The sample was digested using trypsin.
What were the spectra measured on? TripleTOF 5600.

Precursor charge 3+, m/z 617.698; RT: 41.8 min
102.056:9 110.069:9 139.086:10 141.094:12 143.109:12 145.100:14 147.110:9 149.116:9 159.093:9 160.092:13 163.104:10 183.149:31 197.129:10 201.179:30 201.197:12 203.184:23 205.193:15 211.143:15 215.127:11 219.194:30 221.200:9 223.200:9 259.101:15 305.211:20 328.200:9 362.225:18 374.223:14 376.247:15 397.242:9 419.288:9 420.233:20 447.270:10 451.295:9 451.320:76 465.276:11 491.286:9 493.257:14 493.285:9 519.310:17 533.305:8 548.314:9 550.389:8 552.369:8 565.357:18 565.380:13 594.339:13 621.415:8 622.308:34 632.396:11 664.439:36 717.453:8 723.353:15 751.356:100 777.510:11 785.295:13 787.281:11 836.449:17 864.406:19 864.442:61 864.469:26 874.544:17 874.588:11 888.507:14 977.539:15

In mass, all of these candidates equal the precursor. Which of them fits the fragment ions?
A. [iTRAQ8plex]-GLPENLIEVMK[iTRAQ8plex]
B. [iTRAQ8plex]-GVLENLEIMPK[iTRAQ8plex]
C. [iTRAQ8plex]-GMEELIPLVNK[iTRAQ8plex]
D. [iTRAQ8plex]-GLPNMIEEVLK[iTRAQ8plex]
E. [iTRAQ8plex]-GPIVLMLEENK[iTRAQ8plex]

C
Matching b and y ions: 1 for A, 1 for B, 8 for C, 1 for D and 2 for E.

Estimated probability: 0.99
Fragment ions:
- 102.06: imm. E
- 305.21: cleaved tag
- 451.32: y1
- 465.28: a2
- 565.36: y2
- 622.31: b3
- 664.44: y3
- 751.36: b4
- 777.51: y4
- 836.45: a5
- 864.44: b5
- 977.54: b6